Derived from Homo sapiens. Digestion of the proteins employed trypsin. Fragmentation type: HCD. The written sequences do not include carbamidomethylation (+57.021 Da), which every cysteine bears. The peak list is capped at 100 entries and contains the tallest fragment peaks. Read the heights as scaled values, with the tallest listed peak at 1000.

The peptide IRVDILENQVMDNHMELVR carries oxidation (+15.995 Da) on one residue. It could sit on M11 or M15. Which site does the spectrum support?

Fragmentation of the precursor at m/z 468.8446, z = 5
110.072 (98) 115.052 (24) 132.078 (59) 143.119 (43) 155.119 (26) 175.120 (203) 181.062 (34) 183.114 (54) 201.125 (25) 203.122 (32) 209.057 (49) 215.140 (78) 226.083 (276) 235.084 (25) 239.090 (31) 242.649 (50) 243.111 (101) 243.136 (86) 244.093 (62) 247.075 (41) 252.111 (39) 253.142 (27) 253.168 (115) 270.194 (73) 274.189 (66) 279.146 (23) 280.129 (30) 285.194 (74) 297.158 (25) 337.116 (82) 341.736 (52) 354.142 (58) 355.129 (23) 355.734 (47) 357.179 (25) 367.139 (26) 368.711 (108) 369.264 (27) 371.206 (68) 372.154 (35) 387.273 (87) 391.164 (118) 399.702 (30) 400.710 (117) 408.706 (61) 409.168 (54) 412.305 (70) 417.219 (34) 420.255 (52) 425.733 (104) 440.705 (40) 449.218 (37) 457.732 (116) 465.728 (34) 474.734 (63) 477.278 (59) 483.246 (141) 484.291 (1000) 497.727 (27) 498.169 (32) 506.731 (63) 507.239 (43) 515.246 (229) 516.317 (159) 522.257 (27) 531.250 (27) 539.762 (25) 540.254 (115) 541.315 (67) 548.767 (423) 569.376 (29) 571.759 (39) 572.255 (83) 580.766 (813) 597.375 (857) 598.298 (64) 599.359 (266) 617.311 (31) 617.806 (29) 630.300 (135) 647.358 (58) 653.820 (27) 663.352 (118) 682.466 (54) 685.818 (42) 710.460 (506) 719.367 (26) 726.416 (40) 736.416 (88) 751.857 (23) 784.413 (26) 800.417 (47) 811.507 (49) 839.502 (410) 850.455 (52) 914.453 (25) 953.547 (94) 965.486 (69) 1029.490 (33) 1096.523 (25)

The site is M15: IRVDILENQVMDNHM[Oxidation]ELVR. M15, not M11, is consistent with y6++ at 400.710, y8++ at 515.246 and y5 at 663.352.

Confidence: near certain, 99%
Labelled peaks: y1 175.120, y2 274.189, y3 387.273, y4 516.317, y5 663.352, y6 800.417, y6++ 400.710, y7 914.453, y7++ 457.732, y8 1029.490, y8++ 515.246, y9++ 580.766, y10++ 630.300, b2 270.194, b3 369.264, b4 484.291, b4++ 242.649, b5 597.375, b6 710.460, b6++ 355.734, b7 839.502, b7++ 420.255, b8 953.547, b8++ 477.278, y5-CH4SO 599.359, y6-CH4SO 736.416, y6-CH4SO++ 368.711, y7-CH4SO 850.455, y7-CH4SO++ 425.733, y7-NH3++ 449.218, y8-CH4SO 965.486, y8-CH4SO++ 483.246, y8-NH3++ 506.731, y9-CH4SO 1096.523, y9-CH4SO++ 548.767, y9-H2O++ 571.759, y9-NH3++ 572.255, y10-CH4SO++ 598.298, y11-NH3++ 685.818, b2-NH3 253.168, b11-H2O++ 647.358, a5 569.376, a6 682.466, a7 811.507, int(LE-CO) 215.140, int(EN-H2O) 226.083, int(NQ) 243.111, int(LE) 243.136, int(EN) 244.093, int(MD) 247.075, int(NH) 252.111, int(ENQ-H2O) 354.142, int(LEN) 357.179, int(DNH) 367.139, int(RVD) 371.206, int(ENQ) 372.154, imm(H) 110.072